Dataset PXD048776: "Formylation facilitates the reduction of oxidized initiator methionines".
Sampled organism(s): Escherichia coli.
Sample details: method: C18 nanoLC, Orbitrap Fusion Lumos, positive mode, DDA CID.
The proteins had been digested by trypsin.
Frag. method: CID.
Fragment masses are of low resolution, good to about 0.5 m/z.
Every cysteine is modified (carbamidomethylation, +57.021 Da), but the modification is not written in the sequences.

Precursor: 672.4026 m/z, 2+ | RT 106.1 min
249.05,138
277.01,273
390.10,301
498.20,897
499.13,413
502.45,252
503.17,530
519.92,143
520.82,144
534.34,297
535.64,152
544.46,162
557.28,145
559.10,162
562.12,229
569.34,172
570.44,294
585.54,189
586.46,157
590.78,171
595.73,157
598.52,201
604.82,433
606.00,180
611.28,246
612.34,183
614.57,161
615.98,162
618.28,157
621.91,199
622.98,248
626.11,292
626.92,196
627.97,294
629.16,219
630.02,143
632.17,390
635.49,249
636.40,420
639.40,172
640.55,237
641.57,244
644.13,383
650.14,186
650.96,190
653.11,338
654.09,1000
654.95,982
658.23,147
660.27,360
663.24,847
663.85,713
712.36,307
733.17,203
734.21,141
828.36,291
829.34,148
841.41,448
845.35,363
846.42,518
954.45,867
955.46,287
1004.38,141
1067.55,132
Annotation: 498.20: y4, 611.28: y5 +L, 712.36: y6 +T, 841.41: y7 +E, 954.45: y8 +I, 1067.55: y9 +I, 534.34: y9(2+), 590.78: y10(2+) +L, 277.01: b2 +M[+31.9898]L, 390.10: b3 +I, 503.17: b4 +I, 632.17: b5 +E, 733.17: b6 +T, 846.42: b7 +L, 828.36: b7-H2O, 249.05: a2, 663.24: precursor-H2O(2+), 829.34: b7-H2O isotope, 955.46: y8 isotope
Hits:
1) M[+31.9898]LIIETLPLLR (prob. 0.90)
Modifications: dioxidation on M1 | Chemical formula: C61H110N14O17S | Error: +0.9 ppm | Explained intensity: 38% | Bond coverage: 7 of 10 | Taxon: Escherichia coli | Order taken from the database: P8-R11